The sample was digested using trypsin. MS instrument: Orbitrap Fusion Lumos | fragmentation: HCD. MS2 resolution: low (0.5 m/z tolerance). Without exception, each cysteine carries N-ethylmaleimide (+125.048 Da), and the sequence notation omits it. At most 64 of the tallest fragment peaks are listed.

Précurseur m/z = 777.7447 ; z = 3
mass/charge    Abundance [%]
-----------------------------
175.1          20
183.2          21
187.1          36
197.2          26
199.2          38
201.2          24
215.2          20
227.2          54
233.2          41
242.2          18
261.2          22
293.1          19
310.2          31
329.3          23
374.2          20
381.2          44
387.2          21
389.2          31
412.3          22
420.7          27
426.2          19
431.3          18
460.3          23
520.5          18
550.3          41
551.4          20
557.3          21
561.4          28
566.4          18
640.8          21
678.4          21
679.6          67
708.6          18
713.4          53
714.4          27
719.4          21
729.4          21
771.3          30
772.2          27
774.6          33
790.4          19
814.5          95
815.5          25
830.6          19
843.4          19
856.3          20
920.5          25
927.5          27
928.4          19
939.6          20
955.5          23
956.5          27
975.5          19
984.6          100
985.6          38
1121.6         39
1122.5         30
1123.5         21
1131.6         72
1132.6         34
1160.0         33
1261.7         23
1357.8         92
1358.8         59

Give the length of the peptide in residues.
The peptide has 19 residues.

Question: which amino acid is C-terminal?
That is arginine (R).

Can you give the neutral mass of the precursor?
The m/z less the proton mass (1.00728), all multiplied by 3, is 2330.212 Da.

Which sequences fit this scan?
FIQAWQSLPEFGLTYYLVR - confident, 99%

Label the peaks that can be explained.
- y(8), 984.6
- y(6), 814.5
- y(11), 1357.8
- y(9), 1131.6
- y(11)²⁺, 679.6
- y(11) iso1, 1358.8
- y(5), 713.4
- y(4), 550.3
- a(2), 233.2
- y(8) iso1, 985.6
- y(9) iso1, 1132.6
- b(3), 389.2
- y(7), 927.5
- b(8)-H2O, 956.5
- y(5) iso1, 714.4
- y(6) iso1, 815.5
- b(4), 460.3
- b(2), 261.2
- y(9)-H2O²⁺, 557.3
- y(3), 387.2
- y(4) iso1, 551.4
- y(1), 175.1
- y(14)²⁺ or b(7)-H2O, 843.4
- y(7) iso1, 928.4
- y(9)²⁺, 566.4

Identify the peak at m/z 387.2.
The signal at m/z 387.2 is annotated y(3): the last 3 residues (LVR), charge 1+.

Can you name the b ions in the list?
b2, b3 and b4.

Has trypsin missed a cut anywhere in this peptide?
Count: 0.

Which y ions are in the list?
y1, y3, y4, y5, y6, y7, y8, y9 and y11.